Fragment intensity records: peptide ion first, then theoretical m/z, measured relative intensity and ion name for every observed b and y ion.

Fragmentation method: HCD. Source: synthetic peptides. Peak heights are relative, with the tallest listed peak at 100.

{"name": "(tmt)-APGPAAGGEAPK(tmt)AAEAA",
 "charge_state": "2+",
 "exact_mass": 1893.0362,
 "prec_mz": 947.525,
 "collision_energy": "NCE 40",
 "m_z": [301.207, 398.260, 455.282, 552.334, 623.371, 694.409, 731.925, 751.430, 767.443, 789.467, 802.962, 808.451, 867.483, 886.520, 937.494, 957.557, 1008.531, 1086.599, 1143.621, 1200.642, 1271.679, 1342.716, 1439.769, 1496.791, 1593.843],
 "intensity": [100, 8, 15, 1, 10, 8, 9, 4, 6, 6, 3, 4, 4, 55, 14, 18, 11, 3, 5, 13, 7, 3, 4, 2, 5],
 "ion": ["b1", "b2", "b3", "b4", "b5", "b6", "b12^2", "b7", "b13^2", "y6", "b14^2", "b8", "b15^2", "y7", "b9", "y8", "b10", "y9", "y10", "y11", "y12", "y13", "y14", "y15", "y16"]}

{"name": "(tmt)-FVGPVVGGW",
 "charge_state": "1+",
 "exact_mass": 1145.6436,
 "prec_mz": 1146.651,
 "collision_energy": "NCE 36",
 "m_z": [205.097, 262.119, 319.140, 377.239, 418.208, 476.307, 533.328, 614.330, 630.381, 671.351, 729.450, 828.518, 885.540, 942.561],
 "intensity": [3, 5, 3, 100, 4, 53, 55, 3, 12, 1, 45, 13, 7, 3],
 "ion": ["y1", "y2", "y3", "b1", "y4", "b2", "b3", "y6", "b4", "y7", "b5", "b6", "b7", "b8"]}

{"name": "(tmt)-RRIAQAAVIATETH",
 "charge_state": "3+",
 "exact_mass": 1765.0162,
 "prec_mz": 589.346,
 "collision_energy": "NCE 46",
 "m_z": [156.077, 257.124, 271.690, 363.750, 386.271, 427.780, 463.298, 498.817, 548.351, 604.893, 640.412, 996.626, 1095.695],
 "intensity": [100, 12, 1, 2, 2, 5, 11, 39, 32, 13, 5, 2, 2],
 "ion": ["y1", "y2", "b2^2", "b4^2", "b1", "b5^2", "b6^2", "b7^2", "b8^2", "b9^2", "b10^2", "b7", "b8"]}

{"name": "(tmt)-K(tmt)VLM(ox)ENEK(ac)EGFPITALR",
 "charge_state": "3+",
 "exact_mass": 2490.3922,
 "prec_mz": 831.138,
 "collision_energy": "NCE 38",
 "m_z": [175.119, 288.203, 294.218, 335.716, 343.752, 359.240, 400.294, 409.250, 460.288, 473.812, 538.333, 573.372, 587.335, 587.428, 595.354, 659.876, 670.425, 686.497, 744.928, 809.450, 817.493, 837.960, 874.515, 911.495, 946.616, 1003.557, 1173.663, 1189.702, 1302.705, 1318.744, 1416.748, 1545.791],
 "intensity": [41, 7, 18, 10, 35, 11, 49, 3, 24, 13, 10, 10, 3, 19, 20, 20, 100, 14, 17, 23, 16, 21, 73, 7, 2, 48, 23, 2, 9, 4, 7, 4],
 "ion": ["y1", "y2", "b1^2", "y6^2", "b2^2", "y3", "b3^2", "y7^2", "y4", "b4^2", "b5^2", "y5", "y10^2", "b1", "b6^2", "b7^2", "y6", "b2", "b8^2", "b9^2", "y7", "b10^2", "y8", "b11^2", "b4", "y9", "y10", "b6", "y11", "b7", "y12", "y13"]}

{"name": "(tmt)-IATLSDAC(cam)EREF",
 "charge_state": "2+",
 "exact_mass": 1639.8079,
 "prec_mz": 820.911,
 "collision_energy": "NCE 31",
 "m_z": [343.254, 414.291, 451.230, 515.339, 628.423, 673.850, 715.455, 738.372, 811.340, 830.482, 901.519, 1013.399, 1061.550, 1126.483, 1190.592, 1227.531, 1298.568],
 "intensity": [62, 34, 25, 21, 23, 24, 10, 21, 100, 77, 12, 15, 9, 14, 9, 20, 36],
 "ion": ["b1", "b2", "y3", "b3", "b4", "b10^2", "b5", "b11^2", "y6", "b6", "b7", "y8", "b8", "y9", "b9", "y10", "y11"]}

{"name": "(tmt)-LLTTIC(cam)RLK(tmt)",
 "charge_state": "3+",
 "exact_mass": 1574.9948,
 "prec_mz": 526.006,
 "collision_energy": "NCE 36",
 "m_z": [245.184, 323.234, 343.254, 376.276, 403.249, 456.338, 459.791, 489.360, 510.315, 544.328, 557.386, 560.839, 600.870, 617.381, 645.461, 658.434, 771.518, 805.492, 918.576, 931.548, 1019.623, 1120.671, 1233.755],
 "intensity": [2, 13, 48, 100, 7, 28, 6, 89, 11, 50, 31, 30, 9, 74, 2, 80, 31, 6, 4, 6, 6, 7, 4],
 "ion": ["y2^2", "y3^2", "b1", "y1", "y4^2", "b2", "y5^2", "y2", "y6^2", "b7^2", "b3", "y7^2", "b8^2", "y8^2", "y3", "b4", "b5", "y4", "y5", "b6", "y6", "y7", "y8"]}

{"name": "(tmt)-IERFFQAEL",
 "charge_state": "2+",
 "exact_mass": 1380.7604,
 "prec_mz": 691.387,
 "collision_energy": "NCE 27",
 "m_z": [132.102, 261.145, 332.182, 343.254, 388.237, 460.240, 461.771, 472.297, 525.800, 561.319, 607.309, 625.840, 628.398, 775.466, 910.478, 922.535, 1039.521, 1050.593, 1121.630],
 "intensity": [3, 4, 3, 7, 2, 2, 5, 8, 15, 17, 1, 100, 2, 1, 3, 3, 3, 4, 4],
 "ion": ["y1", "y2", "y3", "b1", "b4^2", "y4", "b5^2", "b2", "b6^2", "b7^2", "y5", "b8^2", "b3", "b4", "y7", "b5", "y8", "b6", "b7"]}